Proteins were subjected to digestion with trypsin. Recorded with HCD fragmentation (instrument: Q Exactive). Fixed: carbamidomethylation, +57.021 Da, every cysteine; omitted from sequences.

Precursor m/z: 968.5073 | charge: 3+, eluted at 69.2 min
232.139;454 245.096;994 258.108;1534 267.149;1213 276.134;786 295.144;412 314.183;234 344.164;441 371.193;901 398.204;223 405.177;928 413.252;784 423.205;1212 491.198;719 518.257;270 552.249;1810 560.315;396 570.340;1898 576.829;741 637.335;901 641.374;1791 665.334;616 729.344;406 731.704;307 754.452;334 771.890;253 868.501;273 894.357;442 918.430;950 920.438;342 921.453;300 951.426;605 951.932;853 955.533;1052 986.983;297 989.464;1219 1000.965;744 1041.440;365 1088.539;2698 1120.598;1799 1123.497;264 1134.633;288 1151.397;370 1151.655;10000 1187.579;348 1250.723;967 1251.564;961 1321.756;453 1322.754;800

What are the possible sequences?
FFQELPASDSAFK[GG]AVPVSNIAPAAVGR (very high, 99%)

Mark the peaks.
[(232.14, "y2"), (570.34, "y6"), (641.37, "y7"), (754.45, "y8"), (868.50, "y9"), (955.53, "y10"), (1151.66, "y12"), (1250.72, "y13"), (1321.76, "y14"), (295.14, "b2"), (423.21, "b3"), (552.25, "b4"), (665.33, "b5"), (920.44, "b8"), (314.18, "y3-17"), (1134.63, "y12-17"), (267.15, "a2"), (637.34, "a5"), (258.11, "int. QE"), (276.13, "int. FQ"), (371.19, "int. QEL"), (398.20, "int. PVSN"), (405.18, "int. FQE"), (413.25, "int. K[GG]AV")]

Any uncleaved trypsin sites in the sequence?
Count: 0.

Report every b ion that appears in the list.
b2, b3, b4, b5 and b8.

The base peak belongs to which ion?
m/z 1151.655 is identified as y12, representing the last 12 residues (PVSNIAPAAVGR), charge 1+.

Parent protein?
Pyridoxal-dependent decarboxylase domain-containing protein 1 (Pdxdc1, Q99K01), residues 394 to 420.